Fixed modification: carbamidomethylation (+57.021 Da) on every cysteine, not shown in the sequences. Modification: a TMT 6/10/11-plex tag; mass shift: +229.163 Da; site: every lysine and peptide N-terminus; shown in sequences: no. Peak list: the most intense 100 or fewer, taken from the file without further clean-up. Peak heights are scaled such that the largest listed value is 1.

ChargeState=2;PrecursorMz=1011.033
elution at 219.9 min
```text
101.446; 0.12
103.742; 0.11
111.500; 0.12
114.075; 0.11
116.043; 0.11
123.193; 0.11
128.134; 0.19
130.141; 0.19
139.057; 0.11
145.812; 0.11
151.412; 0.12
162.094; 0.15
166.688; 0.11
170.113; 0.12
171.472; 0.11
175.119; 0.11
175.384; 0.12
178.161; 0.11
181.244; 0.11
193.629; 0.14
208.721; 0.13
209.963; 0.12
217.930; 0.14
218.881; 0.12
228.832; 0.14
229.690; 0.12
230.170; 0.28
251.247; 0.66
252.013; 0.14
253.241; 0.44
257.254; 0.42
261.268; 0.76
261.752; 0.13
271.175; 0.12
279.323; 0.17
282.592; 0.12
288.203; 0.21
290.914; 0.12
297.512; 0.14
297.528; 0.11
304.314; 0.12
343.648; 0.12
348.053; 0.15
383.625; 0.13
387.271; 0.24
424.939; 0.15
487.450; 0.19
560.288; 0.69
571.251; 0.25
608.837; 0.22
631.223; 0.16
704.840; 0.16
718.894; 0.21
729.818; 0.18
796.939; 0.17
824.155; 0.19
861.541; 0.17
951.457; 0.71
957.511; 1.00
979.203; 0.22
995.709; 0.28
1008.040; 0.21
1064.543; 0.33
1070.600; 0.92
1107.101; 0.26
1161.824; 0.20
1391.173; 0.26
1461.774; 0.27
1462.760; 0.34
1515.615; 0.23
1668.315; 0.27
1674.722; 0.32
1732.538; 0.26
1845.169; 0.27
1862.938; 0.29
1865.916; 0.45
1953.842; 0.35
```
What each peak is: y1 +R = 175.119 | y2 +L = 288.203 | y3 +V = 387.271 | y9 = 957.511 | y10 +L = 1070.600 | y13 +LYD = 1461.774 | b3 +NTD = 560.288 | b6 +LYD = 951.457 | b7 +L = 1064.543 | y2-NH3 = 271.175 | internal PGMVAD = 571.251 | intact tag = 230.170 | tag reporter = 128.134 | tag reporter = 130.141
Best hit: NTDLYDLPGMVADVLR - 0.90
Modifications: only the fixed ones
Calculated monoisotopic mass: 2020.0502 Da
Backbone bonds with an ion: 6 of 15
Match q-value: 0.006
From protein: Mitochondria-eating protein (MGAL_10B062351, A0A8B6E895)
Protein positions: 401-416
Precursor neutral mass: 2020.051 Da

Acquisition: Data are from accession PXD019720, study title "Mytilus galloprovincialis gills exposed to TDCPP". Sample species: Mytilus galloprovincialis. Recorded for this sample: run type: fraction series; material: gills; mixed conditions: control, solvent control (acetone) and TDCPP 10 µg/L at 7 and 28 days; extract: high pH reversed-phase peptide fraction; fraction: fraction 5. Proteins were subjected to digestion with trypsin. Instrument for these spectra: LTQ Orbitrap Elite.